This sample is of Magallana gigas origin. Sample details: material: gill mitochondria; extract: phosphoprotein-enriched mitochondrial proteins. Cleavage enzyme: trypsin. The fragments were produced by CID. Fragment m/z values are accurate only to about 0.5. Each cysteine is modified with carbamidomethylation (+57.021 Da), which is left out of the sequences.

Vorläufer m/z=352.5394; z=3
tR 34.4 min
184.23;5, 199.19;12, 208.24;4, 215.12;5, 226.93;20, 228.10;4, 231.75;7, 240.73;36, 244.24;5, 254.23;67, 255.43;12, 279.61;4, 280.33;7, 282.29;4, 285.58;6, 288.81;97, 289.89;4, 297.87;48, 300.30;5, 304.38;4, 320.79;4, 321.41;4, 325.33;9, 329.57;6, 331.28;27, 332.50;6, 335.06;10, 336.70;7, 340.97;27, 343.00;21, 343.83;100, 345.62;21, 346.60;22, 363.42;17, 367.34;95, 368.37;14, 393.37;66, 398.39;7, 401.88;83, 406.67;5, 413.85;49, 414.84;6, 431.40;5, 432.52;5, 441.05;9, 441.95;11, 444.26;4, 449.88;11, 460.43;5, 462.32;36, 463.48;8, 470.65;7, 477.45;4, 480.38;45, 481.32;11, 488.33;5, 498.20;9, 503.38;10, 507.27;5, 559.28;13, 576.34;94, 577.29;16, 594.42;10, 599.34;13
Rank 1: RPLINMSPK
Estimated confidence: very strong
Calculated monoisotopic mass: 1054.5957 Da
Error: +0.6 ppm
Share of listed intensity explained: 57%
Bond coverage: 6 of 8
Identified fragments: 288.81 y5++; 367.34 b3+; 576.34 y5+; 401.88 y7++; 254.23 b2+; 297.87 b5++; 480.38 b4+; 462.32 y4+; 240.73 b4++; 331.28 y3+; 346.60 p-H2O+++; 363.42 b6++; 577.29 y5+ iso1; 368.37 b3+ iso1; 559.28 y5-NH3+; 481.32 b4+ iso1; 594.42 b5+; 463.48 y4+ iso1; 244.24 y2+